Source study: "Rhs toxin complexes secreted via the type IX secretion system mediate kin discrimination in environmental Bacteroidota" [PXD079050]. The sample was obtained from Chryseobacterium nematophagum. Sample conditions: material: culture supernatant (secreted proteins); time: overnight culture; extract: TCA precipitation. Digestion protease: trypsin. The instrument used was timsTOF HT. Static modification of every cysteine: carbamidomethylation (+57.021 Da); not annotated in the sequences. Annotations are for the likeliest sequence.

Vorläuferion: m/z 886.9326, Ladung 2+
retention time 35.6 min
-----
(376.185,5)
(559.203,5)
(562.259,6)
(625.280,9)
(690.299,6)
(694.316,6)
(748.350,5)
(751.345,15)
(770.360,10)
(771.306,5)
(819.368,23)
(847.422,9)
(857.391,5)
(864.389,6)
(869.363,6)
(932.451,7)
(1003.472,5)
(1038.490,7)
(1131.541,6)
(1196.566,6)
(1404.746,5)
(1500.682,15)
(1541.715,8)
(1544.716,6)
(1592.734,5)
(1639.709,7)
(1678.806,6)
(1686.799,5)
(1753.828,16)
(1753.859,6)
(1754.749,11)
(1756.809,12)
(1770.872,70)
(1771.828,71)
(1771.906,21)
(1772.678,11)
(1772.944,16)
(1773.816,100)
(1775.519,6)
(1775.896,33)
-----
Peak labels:
ion	m/z
y3	376.19
y4	562.26
b6-NH3	625.28
b7	770.36
y7	819.37
y8	932.45
y9	1003.47
y10	1131.54
Best candidate: VIEDNAQAIGAEWNDK 90%
Chemical formula: C76H117N21O28; Intensity explained: 12%; Protein match: DegT/DnrJ/EryC1/StrS family aminotransferase (D1632_03530, A0A3M7LEC1); Position in protein: 157-172; Organism: Chryseobacterium nematophagum